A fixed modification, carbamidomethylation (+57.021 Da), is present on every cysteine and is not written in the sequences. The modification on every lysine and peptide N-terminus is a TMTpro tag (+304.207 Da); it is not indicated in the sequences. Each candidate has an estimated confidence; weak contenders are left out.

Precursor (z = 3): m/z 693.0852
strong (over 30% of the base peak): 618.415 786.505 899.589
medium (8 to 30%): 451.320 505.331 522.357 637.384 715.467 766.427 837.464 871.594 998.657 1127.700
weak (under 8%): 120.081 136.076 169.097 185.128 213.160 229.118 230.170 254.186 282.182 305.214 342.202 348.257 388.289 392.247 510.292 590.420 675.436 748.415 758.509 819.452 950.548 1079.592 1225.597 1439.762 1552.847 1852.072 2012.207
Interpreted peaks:
| m/z | ion |
|---|---|
| 451.320 | y1 +K |
| 522.357 | y2 +A |
| 637.384 | y3 +D |
| 766.427 | y4 +E |
| 837.464 | y5 +A |
| 950.548 | y6 +L |
| 1079.592 | y7 +E |
| 392.247 | b1 +S |
| 505.331 | b2 +L |
| 618.415 | b3 +L |
| 715.467 | b4 +P |
| 786.505 | b5 +A |
| 899.589 | b6 +I |
| 998.657 | b7 +V |
| 1127.700 | b8 +E |
| 748.415 | y4-H2O |
| 819.452 | y5-H2O |
| 590.420 | a3 |
| 758.509 | a5 |
| 871.594 | a6 |
| 169.097 | internal-PA |
| 185.128 | internal-AI |
| 213.160 | internal-IV |
| 229.118 | internal-VE |
| 282.182 | internal-LPA |
| 342.202 | internal-IVE |
| 510.292 | internal-PAIVE |
| 305.214 | intact tag |
Possible peptides:
* SLLPAIVELAEDAK (prob. 0.99)
Precursor mass error: +0.5 ppm
Intensity explained: 94%
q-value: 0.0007
Residues the ladder does not order: none

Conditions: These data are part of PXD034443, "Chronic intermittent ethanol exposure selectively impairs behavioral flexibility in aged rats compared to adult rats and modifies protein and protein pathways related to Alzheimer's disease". The sample derives from Rattus norvegicus. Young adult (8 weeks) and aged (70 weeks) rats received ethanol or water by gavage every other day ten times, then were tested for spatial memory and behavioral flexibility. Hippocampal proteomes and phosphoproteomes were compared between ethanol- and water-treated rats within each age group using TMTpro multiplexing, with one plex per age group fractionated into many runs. The sample: material: hippocampus; time: aged (70 weeks old at start); tmt mix: ethanol gavage and water gavage rats; fraction: 8. Proteins were proteolysed with trypsin. MS instrument: Q Exactive HF.